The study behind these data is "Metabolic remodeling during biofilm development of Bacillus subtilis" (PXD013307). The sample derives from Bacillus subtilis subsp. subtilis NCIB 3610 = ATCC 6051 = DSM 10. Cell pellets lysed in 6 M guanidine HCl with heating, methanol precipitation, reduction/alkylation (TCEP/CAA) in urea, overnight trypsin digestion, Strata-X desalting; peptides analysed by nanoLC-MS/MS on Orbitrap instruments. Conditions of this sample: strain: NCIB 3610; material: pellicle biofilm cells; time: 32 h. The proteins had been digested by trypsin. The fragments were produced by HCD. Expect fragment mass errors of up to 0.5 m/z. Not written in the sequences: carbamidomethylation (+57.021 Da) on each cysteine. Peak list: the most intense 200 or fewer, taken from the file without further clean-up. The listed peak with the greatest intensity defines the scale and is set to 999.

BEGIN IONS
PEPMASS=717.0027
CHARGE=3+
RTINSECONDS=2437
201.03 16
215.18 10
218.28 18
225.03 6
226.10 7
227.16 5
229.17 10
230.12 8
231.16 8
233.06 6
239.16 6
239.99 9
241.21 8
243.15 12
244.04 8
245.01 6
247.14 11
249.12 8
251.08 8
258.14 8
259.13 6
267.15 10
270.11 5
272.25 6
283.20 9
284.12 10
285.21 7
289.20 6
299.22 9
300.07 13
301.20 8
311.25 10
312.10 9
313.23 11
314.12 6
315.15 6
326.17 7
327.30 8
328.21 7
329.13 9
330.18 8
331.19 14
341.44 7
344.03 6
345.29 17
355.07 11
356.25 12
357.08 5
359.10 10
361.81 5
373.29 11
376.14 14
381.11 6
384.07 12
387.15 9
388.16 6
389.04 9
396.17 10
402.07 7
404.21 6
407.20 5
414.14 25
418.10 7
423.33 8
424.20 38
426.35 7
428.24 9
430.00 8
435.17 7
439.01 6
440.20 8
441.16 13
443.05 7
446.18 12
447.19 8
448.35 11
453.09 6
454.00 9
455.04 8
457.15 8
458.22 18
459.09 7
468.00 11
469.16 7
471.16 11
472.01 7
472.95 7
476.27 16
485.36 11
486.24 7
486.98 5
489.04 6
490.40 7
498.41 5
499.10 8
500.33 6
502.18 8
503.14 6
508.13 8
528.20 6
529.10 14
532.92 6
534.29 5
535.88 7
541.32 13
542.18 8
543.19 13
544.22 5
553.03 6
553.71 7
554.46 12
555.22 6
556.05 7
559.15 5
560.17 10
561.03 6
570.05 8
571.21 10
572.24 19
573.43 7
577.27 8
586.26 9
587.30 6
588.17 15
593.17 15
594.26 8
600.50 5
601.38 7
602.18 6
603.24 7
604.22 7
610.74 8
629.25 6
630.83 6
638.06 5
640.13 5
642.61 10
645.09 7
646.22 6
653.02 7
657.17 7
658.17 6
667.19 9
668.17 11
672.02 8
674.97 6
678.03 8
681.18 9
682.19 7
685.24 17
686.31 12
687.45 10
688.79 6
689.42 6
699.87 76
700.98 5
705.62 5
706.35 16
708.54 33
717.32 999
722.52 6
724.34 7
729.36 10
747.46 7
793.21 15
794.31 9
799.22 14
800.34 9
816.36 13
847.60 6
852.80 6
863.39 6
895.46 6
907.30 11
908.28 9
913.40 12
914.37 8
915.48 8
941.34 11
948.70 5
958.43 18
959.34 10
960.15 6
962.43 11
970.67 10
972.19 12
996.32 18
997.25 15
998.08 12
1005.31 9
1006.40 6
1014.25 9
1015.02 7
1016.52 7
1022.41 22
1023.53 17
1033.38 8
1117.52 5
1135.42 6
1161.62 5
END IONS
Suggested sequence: MDSHTINGGTIDNSIM(+15.99)DLAK, near certain
Elemental formula: C87H145N25O34S2
Calculated mass: 2147.9827 Da
Error: +1.7 ppm
Intensity explained: 9%
Backbone bonds with an ion: 14 of 19
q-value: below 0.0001
Protein match: Actin-like segregation protein (alfA, S5DTP8)
Species: Bacillus subtilis
Order taken from the database: M1-D2, S3-H4, L18-K20
Assignments:
247.14 → b2
331.19 → y3
446.18 → y4
453.09 → b4-H2O
471.16 → b4
572.24 → b5
573.43 → b5 isotope
593.17 → y5
594.26 → y5 isotope
685.24 → b6
706.35 → y6
793.21 → y7
794.31 → y7 isotope
799.22 → b7
800.34 → b7 isotope
907.30 → y8
913.40 → b9
914.37 → b9 isotope
1022.41 → y9
1023.53 → y9 isotope
1135.42 → y10